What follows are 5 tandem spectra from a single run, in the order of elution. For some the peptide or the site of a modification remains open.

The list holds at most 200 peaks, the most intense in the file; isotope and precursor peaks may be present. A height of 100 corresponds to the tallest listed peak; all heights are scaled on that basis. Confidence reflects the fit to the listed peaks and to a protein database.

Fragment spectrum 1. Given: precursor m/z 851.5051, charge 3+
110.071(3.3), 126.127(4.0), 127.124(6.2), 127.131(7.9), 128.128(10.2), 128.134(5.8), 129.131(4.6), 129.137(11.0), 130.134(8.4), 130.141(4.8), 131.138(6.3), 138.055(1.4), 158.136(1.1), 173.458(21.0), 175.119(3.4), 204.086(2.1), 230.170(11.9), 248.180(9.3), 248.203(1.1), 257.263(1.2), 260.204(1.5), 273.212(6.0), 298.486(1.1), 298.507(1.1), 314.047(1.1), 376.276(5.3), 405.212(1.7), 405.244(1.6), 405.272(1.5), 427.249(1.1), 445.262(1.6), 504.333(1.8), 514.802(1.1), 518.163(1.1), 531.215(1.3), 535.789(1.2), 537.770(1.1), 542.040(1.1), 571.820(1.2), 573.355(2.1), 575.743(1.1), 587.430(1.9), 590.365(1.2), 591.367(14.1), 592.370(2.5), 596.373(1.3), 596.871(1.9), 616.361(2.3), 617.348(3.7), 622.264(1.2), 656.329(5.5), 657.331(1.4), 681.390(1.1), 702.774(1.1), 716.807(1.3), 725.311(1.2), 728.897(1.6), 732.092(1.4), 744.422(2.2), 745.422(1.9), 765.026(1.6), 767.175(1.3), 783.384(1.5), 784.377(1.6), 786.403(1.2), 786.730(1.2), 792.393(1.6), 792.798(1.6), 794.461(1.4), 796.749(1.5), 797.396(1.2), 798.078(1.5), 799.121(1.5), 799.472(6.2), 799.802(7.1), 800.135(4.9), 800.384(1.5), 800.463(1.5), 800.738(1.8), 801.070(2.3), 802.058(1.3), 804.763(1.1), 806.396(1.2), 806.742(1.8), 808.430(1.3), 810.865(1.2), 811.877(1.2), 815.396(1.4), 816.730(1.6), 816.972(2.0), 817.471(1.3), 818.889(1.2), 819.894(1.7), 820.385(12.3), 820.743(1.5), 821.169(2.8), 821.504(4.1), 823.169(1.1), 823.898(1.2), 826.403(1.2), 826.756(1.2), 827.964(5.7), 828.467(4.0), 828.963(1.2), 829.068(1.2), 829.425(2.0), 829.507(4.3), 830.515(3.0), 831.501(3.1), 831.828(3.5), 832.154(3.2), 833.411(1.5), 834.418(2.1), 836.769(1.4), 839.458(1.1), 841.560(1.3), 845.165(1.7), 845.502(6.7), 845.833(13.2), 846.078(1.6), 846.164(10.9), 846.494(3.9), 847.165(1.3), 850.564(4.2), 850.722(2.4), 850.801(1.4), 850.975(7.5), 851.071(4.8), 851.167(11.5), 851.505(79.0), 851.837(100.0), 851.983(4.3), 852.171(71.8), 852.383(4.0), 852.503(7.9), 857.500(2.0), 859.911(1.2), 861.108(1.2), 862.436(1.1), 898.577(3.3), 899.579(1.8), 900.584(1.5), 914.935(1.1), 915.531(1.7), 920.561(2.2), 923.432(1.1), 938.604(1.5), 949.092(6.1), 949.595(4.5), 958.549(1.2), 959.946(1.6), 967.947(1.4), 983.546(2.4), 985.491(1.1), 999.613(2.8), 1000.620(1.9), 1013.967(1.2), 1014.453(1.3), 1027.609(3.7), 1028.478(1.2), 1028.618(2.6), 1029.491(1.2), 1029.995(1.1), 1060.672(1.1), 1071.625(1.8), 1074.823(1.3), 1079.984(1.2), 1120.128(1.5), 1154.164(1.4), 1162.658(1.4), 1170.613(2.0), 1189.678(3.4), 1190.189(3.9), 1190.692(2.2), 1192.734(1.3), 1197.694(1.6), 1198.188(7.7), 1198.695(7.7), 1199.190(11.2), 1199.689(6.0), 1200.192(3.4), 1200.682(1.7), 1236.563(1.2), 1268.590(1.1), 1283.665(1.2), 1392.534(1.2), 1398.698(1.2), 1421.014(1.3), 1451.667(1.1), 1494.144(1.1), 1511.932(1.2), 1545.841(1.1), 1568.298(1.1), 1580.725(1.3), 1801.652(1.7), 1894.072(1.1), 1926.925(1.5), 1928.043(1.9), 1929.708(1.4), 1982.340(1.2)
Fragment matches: 851.837 is precursor^3 13C, 851.505 is precursor^3, 852.171 is precursor^3 13C2, 845.833 is precursor-17^3, 230.170 is intact tag, 129.137 is tag reporter, 846.164 is precursor-17^3 13C, 128.128 is tag reporter, 130.134 is tag reporter, 127.131 is tag reporter, 852.503 is precursor^3 13C3, 845.502 is precursor-18^3, 131.138 is tag reporter, 127.124 is tag reporter, 949.092 is b8^2, 128.134 is tag reporter, 827.964 is y9^2, 656.329 is y5, 130.141 is tag reporter, 129.131 is tag reporter, 949.595 is b8^2 13C, 126.127 is tag reporter, 828.467 is y9^2 13C, 1190.189 is b12^2 13C, 846.494 is precursor-17^3 13C2, 1189.678 is b12^2, 175.119 is y1, 898.577 is b4, 110.071 is imm(H), 983.546 is y12^2, 1190.692 is b12^2 13C2, 587.430 is b1, 899.579 is b4 13C, 900.584 is b4 13C2, 1154.164 is b11^2, 657.331 is y5 13C, 828.963 is y9^2 13C2
ID: (tmt)-K(tmt)PVDK(tmt)FK(tmt)DC(cam)HLAR + a sodium ion in place of a proton (+21.982 Da) (site open)
Estimated probability: 0.30
Competing matches: something unlisted, probability 0.70

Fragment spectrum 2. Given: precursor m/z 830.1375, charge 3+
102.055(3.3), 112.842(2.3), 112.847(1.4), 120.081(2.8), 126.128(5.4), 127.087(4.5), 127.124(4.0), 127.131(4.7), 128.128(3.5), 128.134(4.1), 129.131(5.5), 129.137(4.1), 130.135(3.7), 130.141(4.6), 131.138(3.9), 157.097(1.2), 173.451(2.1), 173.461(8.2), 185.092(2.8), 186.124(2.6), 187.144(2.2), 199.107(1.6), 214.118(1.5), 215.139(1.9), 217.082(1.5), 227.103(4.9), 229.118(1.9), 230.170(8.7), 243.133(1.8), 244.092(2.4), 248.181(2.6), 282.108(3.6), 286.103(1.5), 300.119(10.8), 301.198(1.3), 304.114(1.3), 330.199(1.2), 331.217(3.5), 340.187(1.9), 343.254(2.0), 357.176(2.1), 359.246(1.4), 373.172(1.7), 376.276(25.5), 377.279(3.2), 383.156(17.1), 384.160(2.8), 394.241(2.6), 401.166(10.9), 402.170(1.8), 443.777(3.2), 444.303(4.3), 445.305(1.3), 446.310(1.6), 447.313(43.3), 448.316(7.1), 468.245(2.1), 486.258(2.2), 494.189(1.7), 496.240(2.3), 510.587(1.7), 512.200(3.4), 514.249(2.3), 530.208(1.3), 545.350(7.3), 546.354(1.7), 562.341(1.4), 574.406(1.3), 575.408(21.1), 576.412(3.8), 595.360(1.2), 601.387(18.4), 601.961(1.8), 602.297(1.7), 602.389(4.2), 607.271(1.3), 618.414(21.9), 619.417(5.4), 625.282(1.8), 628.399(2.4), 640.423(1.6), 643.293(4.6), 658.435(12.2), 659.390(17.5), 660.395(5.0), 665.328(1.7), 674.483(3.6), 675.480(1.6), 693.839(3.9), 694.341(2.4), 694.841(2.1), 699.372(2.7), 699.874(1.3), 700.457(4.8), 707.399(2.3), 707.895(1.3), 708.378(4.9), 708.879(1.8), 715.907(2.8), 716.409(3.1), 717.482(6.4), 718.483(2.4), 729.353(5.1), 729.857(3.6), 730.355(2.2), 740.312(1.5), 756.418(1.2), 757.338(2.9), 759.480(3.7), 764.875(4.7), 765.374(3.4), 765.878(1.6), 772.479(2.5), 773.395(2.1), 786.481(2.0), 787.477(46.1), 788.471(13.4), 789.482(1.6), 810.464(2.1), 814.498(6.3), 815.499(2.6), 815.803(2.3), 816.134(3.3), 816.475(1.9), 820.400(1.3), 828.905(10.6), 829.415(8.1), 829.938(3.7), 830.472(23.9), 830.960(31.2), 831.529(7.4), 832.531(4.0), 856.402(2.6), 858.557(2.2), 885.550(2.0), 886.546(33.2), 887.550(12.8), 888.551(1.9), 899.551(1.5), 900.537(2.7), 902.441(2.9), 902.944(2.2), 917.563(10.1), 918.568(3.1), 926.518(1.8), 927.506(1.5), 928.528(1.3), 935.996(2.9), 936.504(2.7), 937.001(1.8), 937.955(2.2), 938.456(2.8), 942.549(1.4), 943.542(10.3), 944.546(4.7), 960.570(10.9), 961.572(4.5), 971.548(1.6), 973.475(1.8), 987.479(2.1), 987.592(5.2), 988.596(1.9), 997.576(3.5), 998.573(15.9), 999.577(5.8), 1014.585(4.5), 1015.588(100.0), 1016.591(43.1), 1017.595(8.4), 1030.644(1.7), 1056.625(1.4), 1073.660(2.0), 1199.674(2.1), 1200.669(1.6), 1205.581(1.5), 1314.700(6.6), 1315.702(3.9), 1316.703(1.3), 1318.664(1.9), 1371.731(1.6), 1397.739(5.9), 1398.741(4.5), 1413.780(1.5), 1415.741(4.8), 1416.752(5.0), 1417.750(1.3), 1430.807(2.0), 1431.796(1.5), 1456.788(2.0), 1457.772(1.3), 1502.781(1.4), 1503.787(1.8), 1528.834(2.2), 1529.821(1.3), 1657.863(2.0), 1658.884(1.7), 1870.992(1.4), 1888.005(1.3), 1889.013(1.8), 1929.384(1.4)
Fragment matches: 447.313 is y2, 376.276 is y1, 601.387 is y4, 659.390 is b4, 230.170 is intact tag, 448.316 is y2 13C, 129.131 is tag reporter, 126.128 is tag reporter, 660.395 is b4 13C, 700.457 is y5, 127.131 is tag reporter, 130.141 is tag reporter, 602.389 is y4 13C, 128.134 is tag reporter, 129.137 is tag reporter, 127.124 is tag reporter, 131.138 is tag reporter, 130.135 is tag reporter, 331.217 is b1, 128.128 is tag reporter, 102.055 is imm(E), 377.279 is y1 13C, 900.537 is y7, 926.518 is b6-18, 927.506 is b6-17, 359.246 is y1-17, 301.198 is y4^2
ID: (tmt)-TQVTREAISLVC(cam)EAVPGAK(tmt) selected as M+1
Estimated probability: 0.65
Competing matches: something unlisted, probability 0.35

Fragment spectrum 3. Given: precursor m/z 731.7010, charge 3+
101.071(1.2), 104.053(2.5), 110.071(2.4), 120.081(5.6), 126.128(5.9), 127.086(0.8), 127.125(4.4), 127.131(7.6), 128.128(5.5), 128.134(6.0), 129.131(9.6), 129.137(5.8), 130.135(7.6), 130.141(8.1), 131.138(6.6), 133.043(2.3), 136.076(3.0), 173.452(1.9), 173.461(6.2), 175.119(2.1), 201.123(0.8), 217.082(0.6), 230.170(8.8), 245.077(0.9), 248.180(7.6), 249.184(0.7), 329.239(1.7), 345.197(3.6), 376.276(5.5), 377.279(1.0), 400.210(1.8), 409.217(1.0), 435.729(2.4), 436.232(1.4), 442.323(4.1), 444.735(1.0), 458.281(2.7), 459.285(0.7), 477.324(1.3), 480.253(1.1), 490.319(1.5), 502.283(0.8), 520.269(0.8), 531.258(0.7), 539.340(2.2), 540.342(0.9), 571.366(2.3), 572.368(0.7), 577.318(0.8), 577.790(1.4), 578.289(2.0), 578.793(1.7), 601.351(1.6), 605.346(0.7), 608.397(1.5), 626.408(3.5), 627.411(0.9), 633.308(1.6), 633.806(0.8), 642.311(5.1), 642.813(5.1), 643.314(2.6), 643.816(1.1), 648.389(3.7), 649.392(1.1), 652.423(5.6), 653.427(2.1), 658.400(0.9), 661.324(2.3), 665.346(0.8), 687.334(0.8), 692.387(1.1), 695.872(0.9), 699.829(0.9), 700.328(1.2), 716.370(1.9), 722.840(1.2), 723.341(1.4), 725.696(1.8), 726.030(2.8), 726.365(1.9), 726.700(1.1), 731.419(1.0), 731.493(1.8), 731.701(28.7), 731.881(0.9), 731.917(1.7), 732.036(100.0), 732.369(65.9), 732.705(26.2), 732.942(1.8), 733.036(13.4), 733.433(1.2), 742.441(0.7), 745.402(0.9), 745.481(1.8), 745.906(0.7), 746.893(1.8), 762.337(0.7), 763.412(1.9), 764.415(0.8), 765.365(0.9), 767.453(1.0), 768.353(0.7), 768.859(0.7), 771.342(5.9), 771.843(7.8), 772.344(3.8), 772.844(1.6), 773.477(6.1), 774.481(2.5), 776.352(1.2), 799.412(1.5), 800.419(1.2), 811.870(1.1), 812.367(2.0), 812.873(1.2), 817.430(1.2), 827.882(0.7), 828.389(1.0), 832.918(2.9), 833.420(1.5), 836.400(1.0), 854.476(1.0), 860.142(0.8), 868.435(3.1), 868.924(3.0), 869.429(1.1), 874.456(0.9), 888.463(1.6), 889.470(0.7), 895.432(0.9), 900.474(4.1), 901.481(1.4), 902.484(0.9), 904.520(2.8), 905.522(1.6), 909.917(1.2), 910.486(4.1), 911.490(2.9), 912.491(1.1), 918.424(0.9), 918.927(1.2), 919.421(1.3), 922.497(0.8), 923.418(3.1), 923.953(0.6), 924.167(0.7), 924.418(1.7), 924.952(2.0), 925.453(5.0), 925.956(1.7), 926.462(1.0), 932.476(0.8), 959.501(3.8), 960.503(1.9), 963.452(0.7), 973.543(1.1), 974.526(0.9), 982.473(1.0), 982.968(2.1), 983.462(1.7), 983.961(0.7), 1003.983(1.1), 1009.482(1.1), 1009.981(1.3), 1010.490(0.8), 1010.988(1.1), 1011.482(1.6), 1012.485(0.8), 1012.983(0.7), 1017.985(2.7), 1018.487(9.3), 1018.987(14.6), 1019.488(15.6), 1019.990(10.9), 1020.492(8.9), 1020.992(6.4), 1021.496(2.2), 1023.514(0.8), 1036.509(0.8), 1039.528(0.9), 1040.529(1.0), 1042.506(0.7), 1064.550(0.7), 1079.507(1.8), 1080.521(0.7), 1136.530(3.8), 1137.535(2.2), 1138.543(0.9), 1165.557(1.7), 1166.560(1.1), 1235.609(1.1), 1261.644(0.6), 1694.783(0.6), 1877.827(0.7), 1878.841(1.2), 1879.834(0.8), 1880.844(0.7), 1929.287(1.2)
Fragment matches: nothing assigned
ID: unknown

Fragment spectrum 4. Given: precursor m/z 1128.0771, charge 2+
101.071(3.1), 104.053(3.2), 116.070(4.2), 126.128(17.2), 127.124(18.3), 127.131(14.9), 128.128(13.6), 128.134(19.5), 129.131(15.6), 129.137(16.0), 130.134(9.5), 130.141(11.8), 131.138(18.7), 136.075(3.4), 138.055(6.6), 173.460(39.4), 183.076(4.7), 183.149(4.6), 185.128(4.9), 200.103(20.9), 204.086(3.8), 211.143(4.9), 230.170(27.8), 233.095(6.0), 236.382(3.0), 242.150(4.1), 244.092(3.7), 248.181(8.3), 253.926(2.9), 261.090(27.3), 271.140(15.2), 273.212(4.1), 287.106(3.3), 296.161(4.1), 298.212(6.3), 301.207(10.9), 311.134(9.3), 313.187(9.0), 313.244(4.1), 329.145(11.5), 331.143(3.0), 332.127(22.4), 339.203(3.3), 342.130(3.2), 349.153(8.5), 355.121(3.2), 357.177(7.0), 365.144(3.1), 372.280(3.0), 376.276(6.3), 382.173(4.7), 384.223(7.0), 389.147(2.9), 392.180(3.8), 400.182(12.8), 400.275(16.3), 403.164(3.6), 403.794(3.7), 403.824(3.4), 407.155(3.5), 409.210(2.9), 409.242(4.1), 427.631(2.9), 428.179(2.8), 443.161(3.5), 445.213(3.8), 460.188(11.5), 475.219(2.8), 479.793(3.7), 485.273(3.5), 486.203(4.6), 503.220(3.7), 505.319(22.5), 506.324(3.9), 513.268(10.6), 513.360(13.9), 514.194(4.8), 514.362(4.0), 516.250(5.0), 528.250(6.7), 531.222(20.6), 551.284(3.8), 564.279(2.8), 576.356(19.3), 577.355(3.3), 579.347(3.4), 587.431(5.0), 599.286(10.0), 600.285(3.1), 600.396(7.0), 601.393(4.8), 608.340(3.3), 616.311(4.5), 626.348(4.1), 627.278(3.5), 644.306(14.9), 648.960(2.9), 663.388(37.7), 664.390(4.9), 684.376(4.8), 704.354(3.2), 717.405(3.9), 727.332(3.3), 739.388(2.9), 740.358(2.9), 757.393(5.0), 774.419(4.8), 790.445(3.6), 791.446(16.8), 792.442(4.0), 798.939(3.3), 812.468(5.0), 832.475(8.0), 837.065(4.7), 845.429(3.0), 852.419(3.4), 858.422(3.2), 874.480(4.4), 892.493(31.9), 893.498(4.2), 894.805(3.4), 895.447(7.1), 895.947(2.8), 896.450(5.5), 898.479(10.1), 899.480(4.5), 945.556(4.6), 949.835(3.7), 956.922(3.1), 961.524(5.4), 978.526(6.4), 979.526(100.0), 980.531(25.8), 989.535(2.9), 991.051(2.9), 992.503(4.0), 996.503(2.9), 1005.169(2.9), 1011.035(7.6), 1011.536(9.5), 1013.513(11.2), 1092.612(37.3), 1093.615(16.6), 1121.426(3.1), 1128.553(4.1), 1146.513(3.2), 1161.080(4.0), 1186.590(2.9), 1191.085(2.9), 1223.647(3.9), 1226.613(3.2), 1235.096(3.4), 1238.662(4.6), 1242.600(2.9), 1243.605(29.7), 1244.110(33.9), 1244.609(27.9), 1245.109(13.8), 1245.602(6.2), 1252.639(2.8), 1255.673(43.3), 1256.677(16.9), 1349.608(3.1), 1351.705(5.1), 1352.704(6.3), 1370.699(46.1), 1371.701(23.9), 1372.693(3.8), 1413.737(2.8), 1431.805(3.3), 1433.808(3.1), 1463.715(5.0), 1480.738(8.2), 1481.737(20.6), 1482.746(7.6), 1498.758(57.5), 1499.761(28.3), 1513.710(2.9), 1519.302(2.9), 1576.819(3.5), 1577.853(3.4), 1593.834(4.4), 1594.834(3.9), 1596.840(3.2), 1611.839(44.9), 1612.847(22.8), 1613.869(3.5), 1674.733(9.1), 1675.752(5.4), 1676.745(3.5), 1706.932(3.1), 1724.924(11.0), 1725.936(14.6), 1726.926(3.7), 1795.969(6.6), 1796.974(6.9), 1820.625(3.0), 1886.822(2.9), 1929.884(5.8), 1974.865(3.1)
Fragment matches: 979.526 is y7, 1498.758 is y11, 1370.699 is y10, 1611.839 is y12, 1255.673 is y9, 663.388 is y4, 1092.612 is y8, 892.493 is y6, 1499.761 is y11 13C, 230.170 is intact tag, 261.090 is b2, 980.531 is y7 13C, 1371.701 is y10 13C, 1612.847 is y12 13C, 505.319 is y2, 332.127 is b3, 200.103 is int. AQ, 1481.737 is y11-17, 531.222 is b5, 128.134 is tag reporter, 576.356 is y3, 131.138 is tag reporter, 127.124 is tag reporter, 126.128 is tag reporter, 1256.677 is y9 13C, 791.446 is y5, 1093.615 is y8 13C, 129.137 is tag reporter, 129.131 is tag reporter, 271.140 is int. AQA, 127.131 is tag reporter, 644.306 is b6, 1725.936 is y13 13C, 128.128 is tag reporter, 400.182 is int. EAQA, 130.141 is tag reporter, 329.145 is int. EAQ, 460.188 is b4, 1724.924 is y13, 898.479 is y14^2, 130.134 is tag reporter, 311.134 is int. EAQ-18, 313.187 is int. QAL, 1480.738 is y11-18, 1482.746 is y11-17 13C, 357.177 is int. LQD, 384.223 is int. AQAL, 1796.974 is y14 13C, 1795.969 is y14, 298.212 is int. ALL, 233.095 is a2, 757.393 is b7, 185.128 is int. AL, 664.390 is y4 13C, 514.194 is b5-17, 774.419 is y5-17, 616.311 is a6, 1593.834 is y12-18, 874.480 is y6-18, 893.498 is y6 13C, 242.150 is int. LQ, 792.442 is y5 13C, 506.324 is y2 13C, 1594.834 is y12-18 13C, 392.180 is int. DYI, 1372.693 is y10 13C2, 244.092 is int. QD, 1726.926 is y13 13C2, 627.278 is b6-17, 443.161 is b4-17, 407.155 is int. QDY, 136.075 is imm(Y), 577.355 is y3 13C, 104.053 is imm(M), 1146.513 is b10-17, 101.071 is imm(Q), 739.388 is b7-18, 740.358 is b7-17
ID: MEAQALLQDYISTQSAK(tmt)E
Estimated probability: 0.99

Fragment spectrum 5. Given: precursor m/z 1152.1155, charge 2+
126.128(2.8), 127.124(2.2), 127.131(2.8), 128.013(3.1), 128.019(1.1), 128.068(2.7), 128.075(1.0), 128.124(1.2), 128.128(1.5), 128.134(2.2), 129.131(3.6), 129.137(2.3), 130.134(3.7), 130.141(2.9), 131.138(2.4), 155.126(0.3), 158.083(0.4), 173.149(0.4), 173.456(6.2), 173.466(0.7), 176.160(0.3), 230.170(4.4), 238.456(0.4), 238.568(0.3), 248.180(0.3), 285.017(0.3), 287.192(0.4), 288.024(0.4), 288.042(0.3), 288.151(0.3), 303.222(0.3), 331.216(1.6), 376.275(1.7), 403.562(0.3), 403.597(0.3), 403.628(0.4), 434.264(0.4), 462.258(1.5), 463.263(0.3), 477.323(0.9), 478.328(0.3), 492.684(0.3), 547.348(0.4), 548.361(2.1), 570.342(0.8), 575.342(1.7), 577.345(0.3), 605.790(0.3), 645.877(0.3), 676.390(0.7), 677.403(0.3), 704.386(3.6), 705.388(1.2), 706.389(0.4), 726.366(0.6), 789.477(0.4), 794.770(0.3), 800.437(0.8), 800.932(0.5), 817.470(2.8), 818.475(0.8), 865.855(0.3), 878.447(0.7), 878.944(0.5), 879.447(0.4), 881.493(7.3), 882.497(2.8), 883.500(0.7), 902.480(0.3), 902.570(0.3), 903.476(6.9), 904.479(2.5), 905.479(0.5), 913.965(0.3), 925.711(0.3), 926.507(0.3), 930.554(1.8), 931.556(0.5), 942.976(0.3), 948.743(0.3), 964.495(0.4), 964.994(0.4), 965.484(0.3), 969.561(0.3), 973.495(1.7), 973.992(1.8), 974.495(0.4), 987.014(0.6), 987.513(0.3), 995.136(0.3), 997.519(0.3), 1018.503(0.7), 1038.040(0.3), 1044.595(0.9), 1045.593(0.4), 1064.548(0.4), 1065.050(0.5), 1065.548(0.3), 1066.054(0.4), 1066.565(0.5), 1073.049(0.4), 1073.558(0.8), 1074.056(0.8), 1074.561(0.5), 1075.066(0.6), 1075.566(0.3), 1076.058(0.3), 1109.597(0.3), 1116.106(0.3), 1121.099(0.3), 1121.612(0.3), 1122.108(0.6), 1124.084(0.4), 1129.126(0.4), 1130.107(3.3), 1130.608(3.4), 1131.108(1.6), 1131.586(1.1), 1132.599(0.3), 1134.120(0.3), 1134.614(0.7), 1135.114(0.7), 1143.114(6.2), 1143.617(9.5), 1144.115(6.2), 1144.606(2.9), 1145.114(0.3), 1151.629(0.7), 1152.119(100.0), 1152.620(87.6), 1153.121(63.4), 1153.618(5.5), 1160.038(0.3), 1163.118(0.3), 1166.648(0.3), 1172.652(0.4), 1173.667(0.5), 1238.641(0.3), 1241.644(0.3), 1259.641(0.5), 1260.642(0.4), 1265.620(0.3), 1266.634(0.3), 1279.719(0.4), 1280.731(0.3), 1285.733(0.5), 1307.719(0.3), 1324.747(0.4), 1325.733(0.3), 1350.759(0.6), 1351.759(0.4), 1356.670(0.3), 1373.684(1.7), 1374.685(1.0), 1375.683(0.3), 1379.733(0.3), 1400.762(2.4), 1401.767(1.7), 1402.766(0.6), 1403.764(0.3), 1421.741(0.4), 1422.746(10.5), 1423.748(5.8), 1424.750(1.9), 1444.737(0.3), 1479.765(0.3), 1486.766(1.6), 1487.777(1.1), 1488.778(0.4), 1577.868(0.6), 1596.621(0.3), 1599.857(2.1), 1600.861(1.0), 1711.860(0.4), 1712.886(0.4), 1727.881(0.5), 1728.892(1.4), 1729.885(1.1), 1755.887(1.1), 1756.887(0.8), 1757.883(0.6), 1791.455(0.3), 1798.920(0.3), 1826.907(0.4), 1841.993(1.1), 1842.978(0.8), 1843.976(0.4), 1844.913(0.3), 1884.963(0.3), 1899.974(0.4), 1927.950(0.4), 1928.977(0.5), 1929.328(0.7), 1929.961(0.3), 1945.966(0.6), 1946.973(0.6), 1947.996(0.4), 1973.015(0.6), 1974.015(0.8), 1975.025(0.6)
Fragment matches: 1152.119 is precursor^2, 1152.620 is precursor^2 13C, 1153.121 is precursor^2 13C2, 1422.746 is b10, 1143.617 is precursor-17^2, 881.493 is y6, 1143.114 is precursor-18^2, 1144.115 is precursor-17^2 13C, 1423.748 is b10 13C, 1153.618 is precursor^2 13C3, 230.170 is intact tag, 130.134 is tag reporter, 704.386 is b4, 129.131 is tag reporter, 1144.606 is precursor-17^2 13C2, 130.141 is tag reporter, 126.128 is tag reporter, 882.497 is y6 13C, 127.131 is tag reporter, 817.470 is b5, 131.138 is tag reporter, 129.137 is tag reporter, 128.134 is tag reporter, 127.124 is tag reporter, 548.361 is y3, 1599.857 is y12, 1424.750 is b10 13C2, 930.554 is b6, 376.275 is y1, 1373.684 is y10, 575.342 is b3, 1486.766 is y11, 331.216 is b1, 462.258 is b2, 128.128 is tag reporter, 1728.892 is y13, 705.388 is b4 13C, 128.124 is tag reporter, 1755.887 is b13, 1841.993 is y14, 1131.586 is y8, 1487.777 is y11 13C, 1729.885 is y13 13C, 1374.685 is y10 13C, 1600.861 is y12 13C, 477.323 is y2, 1044.595 is b7, 818.475 is b5 13C, 800.437 is y12^2, 1974.015 is y15 13C, 1756.887 is b13 13C, 883.500 is y6 13C2, 1018.503 is y7, 676.390 is a4, 1757.883 is b13 13C2, 1975.025 is y15 13C2, 987.014 is y15^2, 1973.015 is y15, 800.932 is y12^2 13C, 1727.881 is a13, 1259.641 is y9, 931.556 is b6 13C, 1285.733 is b9, 1927.950 is b15, 789.477 is a5, 1260.642 is y9 13C, 434.264 is a2, 547.348 is a3, 1826.907 is b14, 1045.593 is b7 13C, 1172.652 is b8, 1711.860 is y13-17, 1488.778 is y11 13C2, 1899.974 is a15, 706.389 is b4 13C2, 1132.599 is y8 13C, 677.403 is y4, 1375.683 is y10 13C2, 1798.920 is a14, 463.263 is b2 13C, 987.513 is y15^2 13C, 1145.114 is precursor-17^2 13C3, 1479.765 is b11, 478.328 is y2 13C, 1356.670 is y10-17, 303.222 is a1, 1241.644 is y9-18
ID: (tmt)-TMLELLNQLDGFEATK(tmt) with a sodium ion in place of a proton (+21.982 Da); the site is not settled
Estimated probability: 0.90

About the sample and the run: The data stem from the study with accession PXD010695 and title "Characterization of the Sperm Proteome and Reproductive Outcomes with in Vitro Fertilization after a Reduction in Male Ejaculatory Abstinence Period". Taxon: Homo sapiens. The sample: material: sperm from semen; clinical group: normal. Enzyme used for proteolysis: trypsin. Instrument: Orbitrap Fusion (fragmentation by HCD).